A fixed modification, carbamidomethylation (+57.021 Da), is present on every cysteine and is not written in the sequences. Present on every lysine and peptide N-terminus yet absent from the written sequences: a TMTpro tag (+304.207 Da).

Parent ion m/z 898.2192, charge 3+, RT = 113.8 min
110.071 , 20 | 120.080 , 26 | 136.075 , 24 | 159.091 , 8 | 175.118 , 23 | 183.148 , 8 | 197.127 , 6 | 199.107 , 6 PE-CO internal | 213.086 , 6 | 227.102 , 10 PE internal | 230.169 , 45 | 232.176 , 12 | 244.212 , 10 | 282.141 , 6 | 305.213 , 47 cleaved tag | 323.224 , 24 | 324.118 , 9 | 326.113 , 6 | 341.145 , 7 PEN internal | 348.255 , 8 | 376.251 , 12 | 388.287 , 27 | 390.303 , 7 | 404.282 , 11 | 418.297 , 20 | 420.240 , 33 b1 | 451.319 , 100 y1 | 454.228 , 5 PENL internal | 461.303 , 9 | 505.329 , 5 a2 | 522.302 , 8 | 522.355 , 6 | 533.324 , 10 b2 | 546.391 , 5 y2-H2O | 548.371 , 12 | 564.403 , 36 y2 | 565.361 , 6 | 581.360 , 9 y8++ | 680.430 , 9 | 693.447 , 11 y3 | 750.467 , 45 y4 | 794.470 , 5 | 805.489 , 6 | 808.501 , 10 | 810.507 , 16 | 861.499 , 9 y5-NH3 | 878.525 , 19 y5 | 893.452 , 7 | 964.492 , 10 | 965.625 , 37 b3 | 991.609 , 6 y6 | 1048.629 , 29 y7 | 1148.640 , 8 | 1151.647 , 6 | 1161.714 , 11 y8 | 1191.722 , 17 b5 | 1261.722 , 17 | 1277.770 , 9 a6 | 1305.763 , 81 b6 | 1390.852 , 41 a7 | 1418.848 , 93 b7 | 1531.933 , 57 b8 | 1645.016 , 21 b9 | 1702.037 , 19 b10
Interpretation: DIKPENLLLGLQGELK 99%
Modified residues: only the fixed ones
Chemical formula: C104[13C]21H213N23[15N]6O34
Calculated mass: 2691.6356 Da
Matched intensity: 63%
Bond coverage: 14 of 15
Precursor neutral mass: 2691.636 Da

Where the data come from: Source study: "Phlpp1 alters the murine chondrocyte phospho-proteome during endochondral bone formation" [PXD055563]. The sample comes from Mus musculus. Recorded for this sample: material: chondrocytes; extract: total protein (unenriched); fraction: 01. Proteins were digested with trypsin. Tandem mass spectra were obtained on Orbitrap Fusion Lumos.